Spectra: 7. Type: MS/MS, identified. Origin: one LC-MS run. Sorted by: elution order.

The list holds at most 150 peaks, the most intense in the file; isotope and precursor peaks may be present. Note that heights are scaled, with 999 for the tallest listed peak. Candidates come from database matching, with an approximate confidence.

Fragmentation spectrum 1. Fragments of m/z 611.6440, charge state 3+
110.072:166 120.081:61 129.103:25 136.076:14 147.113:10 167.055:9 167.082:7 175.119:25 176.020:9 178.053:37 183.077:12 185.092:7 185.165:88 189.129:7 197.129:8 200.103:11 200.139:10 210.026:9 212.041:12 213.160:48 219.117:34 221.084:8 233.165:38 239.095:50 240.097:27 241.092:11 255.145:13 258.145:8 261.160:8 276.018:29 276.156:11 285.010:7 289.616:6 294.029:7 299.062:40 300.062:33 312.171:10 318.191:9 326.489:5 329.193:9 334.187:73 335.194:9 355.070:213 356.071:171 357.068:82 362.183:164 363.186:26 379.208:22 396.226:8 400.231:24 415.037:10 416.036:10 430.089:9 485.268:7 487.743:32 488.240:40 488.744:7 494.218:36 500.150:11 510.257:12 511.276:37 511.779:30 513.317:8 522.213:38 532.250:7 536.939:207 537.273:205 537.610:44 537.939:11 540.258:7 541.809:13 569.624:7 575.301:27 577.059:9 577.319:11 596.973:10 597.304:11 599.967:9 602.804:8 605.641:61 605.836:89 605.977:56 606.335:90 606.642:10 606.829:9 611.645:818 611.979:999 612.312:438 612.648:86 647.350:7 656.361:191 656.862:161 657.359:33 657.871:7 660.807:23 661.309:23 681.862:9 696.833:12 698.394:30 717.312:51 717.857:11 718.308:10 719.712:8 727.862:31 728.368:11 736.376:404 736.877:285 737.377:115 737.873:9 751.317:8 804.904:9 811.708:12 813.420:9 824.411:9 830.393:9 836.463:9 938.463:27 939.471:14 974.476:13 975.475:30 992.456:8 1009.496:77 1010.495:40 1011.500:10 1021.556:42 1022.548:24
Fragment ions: immonium H = 110.072, y1 = 175.119, a2 = 197.129, y2-NH3 = 255.145, y3-NH3 = 312.171, y3 = 329.193, a3 = 334.187, a3 13C = 335.194, b3 = 362.183, b3 13C = 363.186, y4 = 400.231, y9^2 = 485.268, a4 = 494.218, y5 = 513.317, b4 = 522.213, y15^3 = 536.939, y15^3 13C = 537.273, y15^3 13C2 = 537.610, y10^2 = 541.809, y11^2 = 577.319, precursor-H2O^3 = 605.641, y12^2 = 605.836, precursor-H2O^3 13C = 605.977, y12^2 13C = 606.335, precursor^3 = 611.645, precursor^3 13C = 611.979, precursor^3 13C2 = 612.312, precursor^3 13C3 = 612.648, y13-H2O^2 = 647.350, y13^2 = 656.361, y13^2 13C = 656.862, y13^2 13C2 = 657.359, b12^2 = 660.807, b12^2 13C = 661.309, y7 = 698.394, y14-NH3^2 = 727.862, y14-NH3^2 13C = 728.368, y14^2 = 736.376, y14^2 13C = 736.877, y14^2 13C2 = 737.377, y14^2 13C3 = 737.873, b7 = 751.317, y15^2 = 804.904, y8 = 813.420
Interpretation: (-17.03)-QLHC(+57.02)TGALRDGQLAGPR
Confidence: very high
Mass error: -0.5 ppm
Precursor neutral mass: 1831.910 Da
Stretches of unproven order: Q1-L2, G11-Q12, G15-P16

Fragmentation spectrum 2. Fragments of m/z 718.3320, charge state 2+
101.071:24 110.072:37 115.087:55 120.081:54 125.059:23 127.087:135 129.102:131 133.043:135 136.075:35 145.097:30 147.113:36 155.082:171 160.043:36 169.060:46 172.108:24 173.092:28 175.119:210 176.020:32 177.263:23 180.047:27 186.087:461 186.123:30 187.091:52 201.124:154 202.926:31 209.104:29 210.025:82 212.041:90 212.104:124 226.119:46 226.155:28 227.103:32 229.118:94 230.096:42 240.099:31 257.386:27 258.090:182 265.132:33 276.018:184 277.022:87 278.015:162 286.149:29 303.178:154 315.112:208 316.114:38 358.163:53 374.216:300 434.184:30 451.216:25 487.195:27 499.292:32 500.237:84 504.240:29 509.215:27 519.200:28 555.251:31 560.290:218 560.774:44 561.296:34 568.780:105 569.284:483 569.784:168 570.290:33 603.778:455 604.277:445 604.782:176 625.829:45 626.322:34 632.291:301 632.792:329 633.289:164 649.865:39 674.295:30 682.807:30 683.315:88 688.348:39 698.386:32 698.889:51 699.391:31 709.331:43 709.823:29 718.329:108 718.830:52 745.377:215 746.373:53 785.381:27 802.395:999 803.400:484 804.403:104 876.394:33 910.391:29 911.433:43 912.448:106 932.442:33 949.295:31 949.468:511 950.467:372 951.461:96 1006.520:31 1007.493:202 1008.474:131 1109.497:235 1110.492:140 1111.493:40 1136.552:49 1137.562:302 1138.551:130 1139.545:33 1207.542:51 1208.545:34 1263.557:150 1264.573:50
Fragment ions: immonium Q = 101.071, immonium F = 120.081, immonium C(cam) = 133.043, a2 = 145.097, b2-H2O = 155.082, b2 = 173.092, y1 = 175.119, GQ internal = 186.087, GQ internal 13C = 187.091, b3-H2O = 212.104, PC(+57.02)-CO internal = 230.096, PC(+57.02) internal = 258.090, y2-NH3 = 286.149, y2 = 303.178, GPC(+57.02) internal = 315.112, GPC(+57.02) internal 13C = 316.114, y3 = 374.216, b5 = 487.195, PC(+57.02)FGG internal = 519.200, y9^2 = 555.251, y4 = 560.290, y4 13C = 561.296, y10^2 = 603.778, y10^2 13C = 604.277, y10^2 13C2 = 604.782, y11^2 = 632.291, y11^2 13C = 632.792, y11^2 13C2 = 633.289, y12-NH3^2 = 674.295, y12^2 = 682.807, y5 = 688.348, precursor-H2O^2 = 709.331, precursor-NH3^2 = 709.823, precursor^2 = 718.329, precursor^2 13C = 718.830, y6 = 745.377, y7-NH3 = 785.381, y7 = 802.395, y7 13C = 803.400, y7 13C2 = 804.403, y8-NH3 = 932.442, y8 = 949.468, y8 13C = 950.467, y9 = 1109.497, y9 13C = 1110.492, y9 13C2 = 1111.493, y11 = 1263.557
Interpretation: ATGPC(+57.02)FGGQWAQR
Confidence: very high
Mass error: +2.2 ppm
Precursor neutral mass: 1434.649 Da
Stretches of unproven order: none

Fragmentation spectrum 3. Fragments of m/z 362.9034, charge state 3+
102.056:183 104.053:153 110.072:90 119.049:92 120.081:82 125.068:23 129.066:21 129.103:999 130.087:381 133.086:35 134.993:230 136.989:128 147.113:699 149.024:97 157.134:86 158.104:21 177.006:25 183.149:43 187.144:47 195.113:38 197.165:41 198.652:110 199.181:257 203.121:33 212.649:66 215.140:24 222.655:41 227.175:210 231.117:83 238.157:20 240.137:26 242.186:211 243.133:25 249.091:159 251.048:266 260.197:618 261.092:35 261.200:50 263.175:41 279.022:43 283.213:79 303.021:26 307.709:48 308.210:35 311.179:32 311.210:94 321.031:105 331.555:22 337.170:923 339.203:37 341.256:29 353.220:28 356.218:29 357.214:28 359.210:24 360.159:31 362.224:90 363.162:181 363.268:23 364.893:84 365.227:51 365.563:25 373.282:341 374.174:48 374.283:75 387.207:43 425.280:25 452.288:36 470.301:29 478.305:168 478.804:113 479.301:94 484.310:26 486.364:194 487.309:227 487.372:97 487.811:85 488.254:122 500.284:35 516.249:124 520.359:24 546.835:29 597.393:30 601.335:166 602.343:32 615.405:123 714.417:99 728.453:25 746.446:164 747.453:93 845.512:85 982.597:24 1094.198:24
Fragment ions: immonium E = 102.056, immonium M = 104.053, y1-H2O = 129.103, y1-NH3 = 130.087, y1 = 147.113, y3^2 = 187.144, b2 = 242.186, y2 = 260.197, y2 13C = 261.200, b3 = 341.256, ELL internal = 356.218, KVM internal = 359.210, VME internal = 360.159, y3 = 373.282, MEL internal = 374.174, y3 13C = 374.283, y8-H2O^2 = 478.305, y8-H2O^2 13C = 478.804, y4 = 486.364, y8^2 = 487.309, y4 13C = 487.372, y8^2 13C = 487.811, KVME internal = 488.254, y5-H2O = 597.393, b5 = 601.335, b5 13C = 602.343, y5 = 615.405, b6 = 714.417, y6 = 746.446, y6 13C = 747.453, y7 = 845.512
Interpretation: IKVMELLLK
Confidence: very high
Mass error: +0.1 ppm
Precursor neutral mass: 1085.688 Da
Stretches of unproven order: none

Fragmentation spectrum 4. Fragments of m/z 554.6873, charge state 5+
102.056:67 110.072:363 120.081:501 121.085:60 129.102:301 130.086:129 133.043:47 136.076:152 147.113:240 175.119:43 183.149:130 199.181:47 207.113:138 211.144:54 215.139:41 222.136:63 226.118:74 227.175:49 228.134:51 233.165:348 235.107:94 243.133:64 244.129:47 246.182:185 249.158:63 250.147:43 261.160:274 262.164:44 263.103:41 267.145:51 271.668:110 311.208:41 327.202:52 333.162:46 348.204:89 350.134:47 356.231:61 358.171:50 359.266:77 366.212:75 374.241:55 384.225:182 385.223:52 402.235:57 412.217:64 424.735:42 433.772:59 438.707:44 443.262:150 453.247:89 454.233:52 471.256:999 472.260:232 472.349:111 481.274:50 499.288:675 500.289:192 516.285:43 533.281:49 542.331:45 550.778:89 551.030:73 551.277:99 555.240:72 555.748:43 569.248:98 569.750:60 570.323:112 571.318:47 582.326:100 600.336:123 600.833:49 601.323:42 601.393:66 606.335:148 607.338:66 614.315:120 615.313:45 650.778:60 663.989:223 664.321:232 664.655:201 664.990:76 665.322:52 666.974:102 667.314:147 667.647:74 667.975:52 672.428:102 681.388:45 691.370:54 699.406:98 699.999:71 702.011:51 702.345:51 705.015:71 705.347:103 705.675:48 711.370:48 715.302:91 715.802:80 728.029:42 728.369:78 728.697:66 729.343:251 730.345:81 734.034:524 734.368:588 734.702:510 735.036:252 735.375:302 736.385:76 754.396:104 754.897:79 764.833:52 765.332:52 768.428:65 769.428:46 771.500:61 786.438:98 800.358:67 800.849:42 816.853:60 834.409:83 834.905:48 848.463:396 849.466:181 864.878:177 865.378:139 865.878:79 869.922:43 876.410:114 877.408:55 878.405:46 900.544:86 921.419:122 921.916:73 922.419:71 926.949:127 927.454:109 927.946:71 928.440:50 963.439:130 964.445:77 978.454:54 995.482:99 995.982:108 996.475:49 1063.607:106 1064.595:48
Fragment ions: immonium E = 102.056, immonium H = 110.072, y1-H2O = 129.102, y1-NH3 = 130.086, immonium C(cam) = 133.043, immonium Y = 136.076, y1 = 147.113, b2-H2O = 226.118, GGL internal = 228.134, b2 = 244.129, y2 = 246.182, GGLV internal = 327.202, PLH internal = 348.204, KGGL internal = 356.231, b4 = 358.171, y3 = 359.266, a5 = 443.262, b5-H2O = 453.247, b5-NH3 = 454.233, b5 = 471.256, b5 13C = 472.260, y4 = 472.349, b10^2 = 516.285, PLHNA internal = 533.281, a6 = 542.331, precursor-NH3^5 = 551.277, b6 = 570.323, y5 = 601.393, y17^3 = 663.989, y17^3 13C = 664.321, y17^3 13C2 = 664.655, y17^3 13C3 = 664.990, b18^3 = 666.974, b18^3 13C = 667.314, b18^3 13C2 = 667.647, y6 = 672.428, b19^3 = 699.999, y19^3 = 734.034, y19^3 13C = 734.368, y19^3 13C2 = 734.702, y19^3 13C3 = 735.036, y13^2 = 754.396, y13^2 13C = 754.897, y7 = 771.500, y14^2 = 834.409, y14^2 13C = 834.905, y15^2 = 869.922, y8 = 900.544, y16^2 = 926.949, y16^2 13C = 927.454, y17^2 = 995.482, y17^2 13C = 995.982, y17^2 13C2 = 996.475, y9 = 1063.607
Interpretation: DKGGLVPLHNAC(+57.02)SYGHYEVAELLVK
Confidence: very high
Mass error: +1.6 ppm
Precursor neutral mass: 2768.400 Da
Stretches of unproven order: D1-K2, P7-L8, S13-H16

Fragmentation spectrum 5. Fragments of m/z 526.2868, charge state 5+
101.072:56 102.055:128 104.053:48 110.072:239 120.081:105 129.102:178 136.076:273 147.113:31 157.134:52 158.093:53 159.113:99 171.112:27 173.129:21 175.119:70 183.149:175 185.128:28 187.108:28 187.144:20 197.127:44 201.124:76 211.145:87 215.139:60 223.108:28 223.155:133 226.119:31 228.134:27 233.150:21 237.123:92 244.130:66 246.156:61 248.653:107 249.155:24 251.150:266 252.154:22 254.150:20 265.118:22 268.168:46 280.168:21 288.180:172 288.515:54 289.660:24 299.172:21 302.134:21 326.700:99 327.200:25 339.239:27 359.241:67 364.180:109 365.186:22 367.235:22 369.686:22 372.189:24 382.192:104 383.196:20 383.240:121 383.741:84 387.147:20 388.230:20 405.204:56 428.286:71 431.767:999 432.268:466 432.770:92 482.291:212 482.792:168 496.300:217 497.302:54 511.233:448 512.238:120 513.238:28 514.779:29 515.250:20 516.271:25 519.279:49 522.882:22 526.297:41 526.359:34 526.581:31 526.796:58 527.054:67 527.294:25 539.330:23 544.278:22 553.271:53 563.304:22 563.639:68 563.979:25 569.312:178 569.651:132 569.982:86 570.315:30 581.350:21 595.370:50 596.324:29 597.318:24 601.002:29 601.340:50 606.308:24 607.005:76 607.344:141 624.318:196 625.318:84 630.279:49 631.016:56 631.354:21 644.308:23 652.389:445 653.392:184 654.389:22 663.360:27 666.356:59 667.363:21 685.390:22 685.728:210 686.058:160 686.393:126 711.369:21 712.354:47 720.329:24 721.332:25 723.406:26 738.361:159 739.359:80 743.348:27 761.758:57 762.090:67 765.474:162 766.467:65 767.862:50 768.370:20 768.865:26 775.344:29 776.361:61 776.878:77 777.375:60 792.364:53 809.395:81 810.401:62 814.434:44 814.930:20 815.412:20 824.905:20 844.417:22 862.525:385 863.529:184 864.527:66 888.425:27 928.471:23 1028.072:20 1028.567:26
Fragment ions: immonium Q = 101.072, immonium E = 102.055, immonium M = 104.053, immonium H = 110.072, AL-CO internal = 157.134, y1-NH3 = 158.093, LG internal = 171.112, y1 = 175.119, PL-CO internal = 183.149, AL internal = 185.128, LT-CO internal = 187.144, LT-H2O internal = 197.127, PL internal = 211.145, LT internal = 215.139, a2 = 223.155, LN internal = 228.134, DK internal = 244.130, y2 = 246.156, y4^2 = 248.653, y4^2 13C = 249.155, b2 = 251.150, b2 13C = 252.154, PLG internal = 268.168, y8^3 = 288.180, y8^3 13C = 288.515, LNA internal = 299.172, y6^2 = 326.700, y6^2 13C = 327.200, y3 = 359.241, b3-H2O = 364.180, b3-H2O 13C = 365.186, PLGV internal = 367.235, b6^2 = 369.686, DKQ internal = 372.189, b3 = 382.192, b3 13C = 383.196, y7^2 = 383.240, y7^2 13C = 383.741, b7^2 = 405.204, y8^2 = 431.767, y8^2 13C = 432.268, y8^2 13C2 = 432.770, y9^2 = 482.291, y9^2 13C = 482.792, y4 = 496.300, y4 13C = 497.302, b4 = 511.233, b4 13C = 512.238, b4 13C2 = 513.238, KQEE internal = 515.250, precursor-NH3^5 = 522.882, y15^3 = 569.312, y15^3 13C = 569.651, y15^3 13C2 = 569.982, y15^3 13C3 = 570.315, y5 = 595.370, a5 = 596.324, b5-H2O = 606.308, y16^3 = 607.005, y16^3 13C = 607.344, b5 = 624.318, b5 13C = 625.318, y6 = 652.389, y6 13C = 653.392, y6 13C2 = 654.389, b19^3 = 711.369, b6-NH3 = 721.332, b6 = 738.361, b6 13C = 739.359, y7 = 765.474, b13-NH3^2 = 767.862, b13-NH3^2 13C = 768.370, b13-NH3^2 13C2 = 768.865, b7-NH3 = 792.364, b7 = 809.395, b7 13C = 810.401, y8 = 862.525, y8 13C = 863.529, y8 13C2 = 864.527
Interpretation: HLMELNALDKQEELTPLGVHLAR
Confidence: very high
Mass error: +2.9 ppm
Precursor neutral mass: 2626.398 Da
Stretches of unproven order: H1-L2, D9-L14

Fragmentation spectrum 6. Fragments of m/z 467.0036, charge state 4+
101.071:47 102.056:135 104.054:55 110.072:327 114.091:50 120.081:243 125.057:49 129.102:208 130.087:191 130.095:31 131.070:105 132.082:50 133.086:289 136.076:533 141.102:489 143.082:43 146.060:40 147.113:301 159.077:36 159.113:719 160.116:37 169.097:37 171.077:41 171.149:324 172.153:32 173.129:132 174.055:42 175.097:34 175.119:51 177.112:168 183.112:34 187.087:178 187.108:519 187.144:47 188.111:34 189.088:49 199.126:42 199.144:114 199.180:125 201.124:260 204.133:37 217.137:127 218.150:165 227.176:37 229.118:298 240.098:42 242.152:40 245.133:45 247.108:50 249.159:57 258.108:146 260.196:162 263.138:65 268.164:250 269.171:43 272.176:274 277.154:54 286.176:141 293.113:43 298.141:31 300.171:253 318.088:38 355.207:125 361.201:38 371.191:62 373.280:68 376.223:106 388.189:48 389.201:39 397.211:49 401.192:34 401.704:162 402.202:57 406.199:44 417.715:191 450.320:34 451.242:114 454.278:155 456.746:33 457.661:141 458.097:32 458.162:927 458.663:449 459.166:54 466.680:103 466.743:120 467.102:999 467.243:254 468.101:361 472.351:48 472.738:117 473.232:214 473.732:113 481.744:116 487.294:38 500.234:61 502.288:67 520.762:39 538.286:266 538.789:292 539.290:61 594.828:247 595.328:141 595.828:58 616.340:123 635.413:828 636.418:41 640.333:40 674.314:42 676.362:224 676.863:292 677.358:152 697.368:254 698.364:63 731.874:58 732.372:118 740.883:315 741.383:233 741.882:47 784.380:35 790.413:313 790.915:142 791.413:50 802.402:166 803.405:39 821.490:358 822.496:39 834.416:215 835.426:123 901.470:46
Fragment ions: immonium Q = 101.071, immonium E = 102.056, immonium H = 110.072, y1-H2O = 129.102, y1-NH3 = 130.087, immonium Y = 136.076, y1 = 147.113, a2 = 159.113, a2 13C = 160.116, b2-H2O = 169.097, VV-CO internal = 171.149, VV-CO internal 13C = 172.153, b2 = 187.108, b2 13C = 188.111, VV internal = 199.144, LL-CO internal = 199.180, y2-NH3 = 201.124, y2 = 218.150, LL internal = 227.176, VE internal = 229.118, LQ internal = 242.152, YL-CO internal = 249.159, b3-H2O = 268.164, YL internal = 277.154, b3 = 286.176, EY internal = 293.113, y3 = 355.207, EYL-H2O internal = 388.189, EYL internal = 406.199, y8^2 = 417.715, y12^3 = 451.242, y4 = 454.278, y9-H2O^2 = 472.738, y9-NH3^2 = 473.232, y9-NH3^2 13C = 473.732, y9^2 = 481.744, y10^2 = 538.286, y10^2 13C = 538.789, y10^2 13C2 = 539.290, y11^2 = 594.828, y11^2 13C = 595.328, y11^2 13C2 = 595.828, y12^2 = 676.362, y12^2 13C = 676.863, y7 = 697.368, y13-H2O^2 = 731.874, y13-NH3^2 = 732.372, y13^2 = 740.883, y13^2 13C = 741.383, y13^2 13C2 = 741.882, y14^2 = 790.413, y14^2 13C = 790.915, y14^2 13C2 = 791.413, y8 = 834.416, y8 13C = 835.426
Interpretation: VSVVEYLLQHGADVHAK
Confidence: very high
Mass error: +0.5 ppm
Precursor neutral mass: 1863.985 Da
Stretches of unproven order: V1-S2, G11-D13

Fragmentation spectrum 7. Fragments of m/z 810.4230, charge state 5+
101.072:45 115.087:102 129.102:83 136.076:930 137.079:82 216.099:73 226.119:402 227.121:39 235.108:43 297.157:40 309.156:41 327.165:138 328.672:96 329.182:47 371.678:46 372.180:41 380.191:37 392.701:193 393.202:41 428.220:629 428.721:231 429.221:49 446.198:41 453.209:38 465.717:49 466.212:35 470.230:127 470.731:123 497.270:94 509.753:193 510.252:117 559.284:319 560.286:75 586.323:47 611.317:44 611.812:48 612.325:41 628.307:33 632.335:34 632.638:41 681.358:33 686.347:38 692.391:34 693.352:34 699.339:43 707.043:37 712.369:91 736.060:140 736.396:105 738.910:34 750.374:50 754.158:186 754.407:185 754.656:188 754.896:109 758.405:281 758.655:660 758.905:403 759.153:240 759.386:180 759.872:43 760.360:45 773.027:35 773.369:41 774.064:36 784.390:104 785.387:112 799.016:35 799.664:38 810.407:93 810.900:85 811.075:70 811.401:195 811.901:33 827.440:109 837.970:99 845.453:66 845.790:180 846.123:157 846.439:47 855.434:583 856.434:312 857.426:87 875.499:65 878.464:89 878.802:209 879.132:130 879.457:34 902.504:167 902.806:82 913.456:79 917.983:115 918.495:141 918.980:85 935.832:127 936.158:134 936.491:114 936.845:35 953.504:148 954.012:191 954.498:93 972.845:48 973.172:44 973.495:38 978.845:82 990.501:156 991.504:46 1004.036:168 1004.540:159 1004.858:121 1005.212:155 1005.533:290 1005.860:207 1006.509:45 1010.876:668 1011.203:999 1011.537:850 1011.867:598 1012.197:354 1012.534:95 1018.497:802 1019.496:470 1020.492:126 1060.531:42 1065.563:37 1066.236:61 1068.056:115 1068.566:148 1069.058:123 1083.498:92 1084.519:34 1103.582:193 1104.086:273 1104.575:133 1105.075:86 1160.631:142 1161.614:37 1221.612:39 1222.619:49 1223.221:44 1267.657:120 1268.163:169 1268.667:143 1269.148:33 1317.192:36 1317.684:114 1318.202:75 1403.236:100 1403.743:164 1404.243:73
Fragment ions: immonium Q = 101.072, y1-H2O = 129.102, immonium Y = 136.076, immonium Y 13C = 137.079, SQ internal = 216.099, PQ internal = 226.119, PQ internal 13C = 227.121, AY internal = 235.108, PQA internal = 297.157, PQT-H2O internal = 309.156, PQT internal = 327.165, b6^2 = 328.672, SQL internal = 329.182, b7^2 = 392.701, b7^2 13C = 393.202, b8^2 = 428.220, b8^2 13C = 428.721, b8^2 13C2 = 429.221, b4 = 446.198, PQTAV internal = 497.270, b9^2 = 509.753, b9^2 13C = 510.252, b5 = 559.284, b5 13C = 560.286, y12^2 = 632.335, b13-H2O^2 = 699.339, y20^3 = 712.369, y21^3 = 736.060, y21^3 13C = 736.396, y14^2 = 738.910, b7 = 784.390, a8 = 827.440, y16^2 = 837.970, y24^3 = 845.453, y24^3 13C = 845.790, y24^3 13C2 = 846.123, b8 = 855.434, b8 13C = 856.434, y8 = 875.499, y25^3 = 878.464, y25^3 13C = 878.802, y25^3 13C2 = 879.132, b17-NH3^2 = 913.456, y17^2 = 917.983, y27^3 = 935.832, y18^2 = 953.504, y18^2 13C = 954.012, a9 = 990.501, a9 13C = 991.504, y19^2 = 1004.036, y19^2 13C = 1004.540, y29^3 = 1010.876, y29^3 13C = 1011.203, y29^3 13C2 = 1011.537, y29^3 13C3 = 1011.867, b9 = 1018.497, b9 13C = 1019.496, b9 13C2 = 1020.492, y20^2 = 1068.056, y20^2 13C = 1068.566, y21^2 = 1103.582, y21^2 13C = 1104.086, y24^2 = 1267.657, y24^2 13C = 1268.163, y24^2 13C2 = 1268.667, y25^2 = 1317.192, y27^2 = 1403.236, y27^2 13C = 1403.743, y27^2 13C2 = 1404.243
Interpretation: SRSDLPQAYPQTAVSQLAQTAC(+57.02)VVGRPGPHPTQFLAAK
Confidence: high
Mass error: +0.9 ppm
Precursor neutral mass: 4047.079 Da
Stretches of unproven order: S1-D4, P10-Q11, T12-A13, S15-L17, G25-R26, P27-H30, P31-K38

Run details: The sample originates from Homo sapiens. Sample conditions: strain: HEK293T; medium: DMEM with 10% fetal calf serum and 2 mM glutamine; method: Q Exactive, HCD, label-free. Protein digestion was performed with trypsin. The experiment used HCD for fragmentation.